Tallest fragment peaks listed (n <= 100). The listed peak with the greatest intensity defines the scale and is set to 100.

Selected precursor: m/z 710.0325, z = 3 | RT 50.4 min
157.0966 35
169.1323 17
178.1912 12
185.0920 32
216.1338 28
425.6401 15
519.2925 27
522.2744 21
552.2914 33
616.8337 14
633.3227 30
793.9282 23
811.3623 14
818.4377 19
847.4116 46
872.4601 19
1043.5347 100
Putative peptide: SPSNGVGSLASKPVDVASDNVK, probability 60%
Observed mass: 2127.076 Da
Matched peaks: y10 1043.53 | y8 847.41 | a2 157.10 | b2 185.09 | y6 633.32 | int(SK) 216.13 | y16(2+) 793.93 | y10(2+) 522.27

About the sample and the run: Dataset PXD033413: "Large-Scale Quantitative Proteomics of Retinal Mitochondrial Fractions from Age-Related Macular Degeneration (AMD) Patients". Derived from Homo sapiens. Experimental condition: material: retinal pigment epithelium, organelle-enriched fraction; clinical group: no AMD (Minnesota Grading System stage 1). Protein digestion was performed with trypsin. Instrument used: Orbitrap Fusion Lumos.